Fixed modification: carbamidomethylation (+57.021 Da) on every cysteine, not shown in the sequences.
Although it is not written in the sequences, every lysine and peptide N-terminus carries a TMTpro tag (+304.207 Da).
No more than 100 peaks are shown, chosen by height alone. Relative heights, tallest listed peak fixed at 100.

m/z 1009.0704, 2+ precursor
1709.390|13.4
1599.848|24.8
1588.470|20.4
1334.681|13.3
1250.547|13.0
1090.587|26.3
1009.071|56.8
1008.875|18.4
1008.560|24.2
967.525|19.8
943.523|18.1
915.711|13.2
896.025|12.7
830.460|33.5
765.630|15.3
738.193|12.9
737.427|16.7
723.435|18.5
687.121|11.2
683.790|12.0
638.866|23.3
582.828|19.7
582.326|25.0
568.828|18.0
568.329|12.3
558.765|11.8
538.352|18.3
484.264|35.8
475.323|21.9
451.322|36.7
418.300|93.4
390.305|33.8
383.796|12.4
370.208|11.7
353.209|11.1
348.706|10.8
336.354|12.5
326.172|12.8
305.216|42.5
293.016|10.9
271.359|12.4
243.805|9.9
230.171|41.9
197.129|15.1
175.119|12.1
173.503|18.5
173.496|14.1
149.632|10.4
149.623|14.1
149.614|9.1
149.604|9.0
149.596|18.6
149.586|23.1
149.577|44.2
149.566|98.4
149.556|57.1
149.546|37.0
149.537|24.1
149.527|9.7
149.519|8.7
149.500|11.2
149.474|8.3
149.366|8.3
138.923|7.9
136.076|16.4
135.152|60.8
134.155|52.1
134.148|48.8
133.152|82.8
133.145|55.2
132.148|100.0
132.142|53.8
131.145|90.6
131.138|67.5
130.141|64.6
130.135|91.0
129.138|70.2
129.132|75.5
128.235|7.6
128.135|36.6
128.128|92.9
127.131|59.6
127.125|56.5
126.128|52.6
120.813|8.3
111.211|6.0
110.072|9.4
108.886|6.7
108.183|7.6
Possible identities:
* LPGNQIFGYGQSK [confident]
Elemental formula: C80[13C]14H147N19[15N]4O25; Precursor error: -1.3 ppm; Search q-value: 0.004; From protein: RNA binding motif protein 6 (Rbm6, S4R1W5); Residues: 413-425; Organism: Mus musculus; Neutral mass: 2016.126 Da; Order not shown by the fragments: P2-I6, G8-Y9, G10-Q11
Peak assignments:
reporter ion	126.128
reporter ion	127.125
reporter ion	127.131
reporter ion	128.128
reporter ion	128.135
reporter ion	129.132
reporter ion	129.138
reporter ion	130.135
reporter ion	130.141
reporter ion	131.138
reporter ion	131.145
reporter ion	132.142
reporter ion	132.148
reporter ion	133.145
reporter ion	133.152
reporter ion	134.148
reporter ion	134.155
reporter ion	135.152
Y immonium	136.076
cleaved tag	305.216
a1	390.305
b1	418.300
y1	451.322
y2	538.352
y4	723.435
y6	943.523
precursor++	1009.071
y7	1090.587
y12	1599.848

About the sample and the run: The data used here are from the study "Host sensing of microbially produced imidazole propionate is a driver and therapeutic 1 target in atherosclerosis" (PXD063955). The sample analysed here came from Mus musculus. Enzyme used for proteolysis: trypsin. Spectra were acquired by HCD fragmentation; the instrument was Orbitrap Fusion.